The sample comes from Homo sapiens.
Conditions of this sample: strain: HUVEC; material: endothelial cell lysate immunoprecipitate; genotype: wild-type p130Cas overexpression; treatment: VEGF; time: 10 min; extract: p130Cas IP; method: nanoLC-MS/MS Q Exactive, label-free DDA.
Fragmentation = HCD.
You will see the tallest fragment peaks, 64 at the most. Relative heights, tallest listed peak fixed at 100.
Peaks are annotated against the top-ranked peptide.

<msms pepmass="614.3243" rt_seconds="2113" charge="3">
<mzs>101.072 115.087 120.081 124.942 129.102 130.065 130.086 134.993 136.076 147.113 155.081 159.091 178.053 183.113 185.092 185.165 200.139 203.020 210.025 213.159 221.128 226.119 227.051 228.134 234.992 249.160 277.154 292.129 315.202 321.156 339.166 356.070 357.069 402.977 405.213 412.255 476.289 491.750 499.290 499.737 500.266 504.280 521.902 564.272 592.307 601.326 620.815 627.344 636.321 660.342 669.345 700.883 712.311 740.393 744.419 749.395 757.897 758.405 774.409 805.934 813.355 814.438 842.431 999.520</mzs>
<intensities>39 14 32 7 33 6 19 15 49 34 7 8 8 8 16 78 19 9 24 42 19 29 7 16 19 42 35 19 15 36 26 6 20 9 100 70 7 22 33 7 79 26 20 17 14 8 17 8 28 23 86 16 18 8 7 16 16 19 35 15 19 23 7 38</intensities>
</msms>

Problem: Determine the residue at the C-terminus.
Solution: Lysine, i.e. K.

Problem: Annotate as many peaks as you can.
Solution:
101.072 immonium Q
120.081 immonium F
129.102 y1-H2O
130.086 y1-NH3
136.076 immonium Y
147.113 y1
155.081 internal PG
185.092 internal PS
200.139 y2-H2O
226.119 internal PQ
228.134 internal QV
249.160 a2
277.154 b2
292.129 internal YQ
315.202 y3
339.166 internal PGPS
405.213 b3
412.255 y4
476.289 a4
491.750 y9-NH3²⁺
499.290 y5
500.266 y9²⁺
504.280 b4
564.272 internal PGPSPQ
592.307 y11²⁺
601.326 b5
620.815 y12²⁺
627.344 y6
660.342 y13-H2O²⁺
669.345 y13²⁺
774.409 y7
814.438 a8
842.431 b8
999.520 y9

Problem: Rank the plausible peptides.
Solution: LYQVPGPSPQFQSPPAK
Est. probability: 0.99